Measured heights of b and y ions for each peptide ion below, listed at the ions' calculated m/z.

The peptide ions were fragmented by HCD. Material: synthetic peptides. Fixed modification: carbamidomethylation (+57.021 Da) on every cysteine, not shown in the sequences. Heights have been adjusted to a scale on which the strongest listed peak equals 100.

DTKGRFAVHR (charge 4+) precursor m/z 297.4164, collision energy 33
[156.593]=19 = y2 2+
[175.119]=100 = y1
[206.127]=3 = y3 2+
[279.653]=4 = b5 2+
[281.496]=7 = y7 3+
[312.178]=82 = y2
[315.180]=3 = y5 2+
[393.230]=4 = y6 2+
[411.246]=28 = y3
[421.741]=99 = y7 2+
[482.283]=21 = y4
[485.788]=15 = y8 2+
[558.299]=2 = b5
[629.352]=18 = y5

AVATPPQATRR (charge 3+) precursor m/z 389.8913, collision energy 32
[171.113]=24 = b2
[175.119]=13 = y1
[242.150]=3 = b3
[252.156]=1 = y4 2+
[316.185]=2 = y5 2+
[331.220]=1 = y2
[343.198]=1 = b4
[364.712]=35 = y6 2+
[413.238]=100 = y7 2+
[432.268]=1 = y3
[463.762]=15 = y8 2+
[499.281]=44 = y9 2+
[503.305]=2 = y4
[548.815]=2 = y10 2+
[631.363]=2 = y5
[728.416]=9 = y6
[825.469]=3 = y7

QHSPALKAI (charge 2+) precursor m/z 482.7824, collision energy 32
[132.102]=88 = y1
[203.139]=76 = y2
[266.125]=100 = b2
[331.234]=64 = y3
[353.157]=44 = b3
[612.408]=91 = y6
[699.440]=45 = y7

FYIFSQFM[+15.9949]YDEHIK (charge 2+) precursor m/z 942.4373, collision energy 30
[147.113]=5 = y1
[311.139]=100 = b2
[397.256]=6 = y3
[424.223]=28 = b3
[526.298]=7 = y4
[730.829]=20 = y11 2+
[804.389]=8 = y6
[951.424]=18 = y7
[1098.492]=27 = y8
[1226.551]=8 = y9
[1313.583]=35 = y10
[1460.651]=20 = y11

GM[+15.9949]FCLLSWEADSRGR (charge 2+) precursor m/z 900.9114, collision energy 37
[175.119]=21 = y1
[205.064]=24 = b2
[232.140]=22 = y2
[352.133]=15 = b3
[388.242]=3 = y3
[475.274]=100 = y4
[488.733]=4 = y8 2+
[512.163]=4 = b4
[532.249]=11 = y9 2+
[588.791]=11 = y10 2+
[590.300]=5 = y5
[625.247]=4 = b5
[645.333]=14 = y11 2+
[661.338]=26 = y6
[725.349]=16 = y12 2+
[790.380]=18 = y7
[798.883]=23 = y13 2+
[976.460]=11 = y8
[1063.492]=22 = y9
[1176.576]=13 = y10

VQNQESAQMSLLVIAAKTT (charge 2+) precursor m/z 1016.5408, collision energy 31
[228.134]=69 = b2
[342.177]=28 = b3
[349.208]=38 = y3
[420.245]=36 = y4
[470.236]=10 = b4
[491.282]=100 = y5
[599.278]=21 = b5
[604.366]=69 = y6
[703.435]=28 = y7
[816.519]=17 = y8
[885.406]=8 = b8
[1147.676]=25 = y11
[1275.734]=22 = y12
[1329.647]=8 = b12
[1346.771]=22 = y13
[1433.803]=38 = y14
[1562.846]=19 = y15

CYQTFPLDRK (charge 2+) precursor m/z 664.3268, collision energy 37
[147.113]=2 = y1
[303.214]=40 = y2
[314.692]=6 = y5 2+
[324.101]=37 = b2
[388.227]=2 = y6 2+
[418.241]=7 = y3
[438.751]=1 = y7 2+
[452.160]=24 = b3
[531.325]=5 = y4
[553.208]=5 = b4
[628.378]=100 = y5
[775.446]=45 = y6
[876.494]=72 = y7
[1004.552]=41 = y8
[1167.616]=6 = y9

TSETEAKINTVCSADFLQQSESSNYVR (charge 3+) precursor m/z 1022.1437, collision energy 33
[175.119]=45 = y1
[189.087]=15 = b2
[274.187]=20 = y2
[318.130]=10 = b3
[419.177]=10 = b4
[437.251]=14 = y3
[538.267]=3 = b10 2+
[548.220]=10 = b5
[551.294]=13 = y4
[619.257]=15 = b6
[638.326]=28 = y5
[667.816]=2 = b12 2+
[725.358]=65 = y6
[747.352]=11 = b7
[804.365]=3 = b15 2+
[854.400]=37 = y7
[860.436]=23 = b8
[941.432]=100 = y8
[974.479]=13 = b9
[1062.499]=4 = b19 2+
[1069.491]=70 = y9
[1075.527]=9 = b10
[1174.595]=14 = b11
[1197.549]=65 = y10
[1310.634]=25 = y11
[1334.626]=3 = b12
[1421.658]=2 = b13
[1457.702]=10 = y12
[1572.729]=9 = y13
[1607.722]=5 = b15
[1643.766]=2 = y14
[1730.798]=3 = y15
[1890.829]=2 = y16

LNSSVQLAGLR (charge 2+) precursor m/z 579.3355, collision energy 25
[175.119]=10 = y1
[228.134]=60 = b2
[288.203]=4 = y2
[315.166]=18 = b3
[345.224]=37 = y3
[402.198]=5 = b4
[416.262]=35 = y4
[465.772]=4 = y9 2+
[501.267]=5 = b5
[522.793]=9 = y10 2+
[529.346]=32 = y5
[629.325]=4 = b6
[657.404]=72 = y6
[742.409]=12 = b7
[756.473]=33 = y7
[813.446]=8 = b8
[843.505]=33 = y8
[930.537]=100 = y9
[983.552]=4 = b10
[1044.580]=15 = y10

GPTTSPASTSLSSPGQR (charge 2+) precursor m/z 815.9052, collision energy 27
[155.081]=5 = b2
[175.119]=4 = y1
[256.129]=10 = b3
[357.177]=7 = b4
[416.220]=4 = y8 2+
[444.209]=21 = b5
[457.252]=20 = y4
[544.284]=10 = y5
[594.304]=18 = y12 2+
[612.299]=4 = b7
[631.316]=13 = y6
[637.820]=6 = y13 2+
[688.344]=2 = y14 2+
[699.331]=4 = b8
[744.400]=7 = y7
[787.394]=3 = y16 2+
[800.378]=2 = b9
[831.432]=13 = y8
[887.411]=1 = b10
[932.480]=11 = y9
[1000.495]=2 = b11
[1019.512]=13 = y10
[1087.527]=2 = b12
[1090.549]=7 = y11
[1174.559]=2 = b13
[1187.601]=100 = y12
[1274.634]=21 = y13
[1375.681]=6 = y14
[1476.729]=4 = y15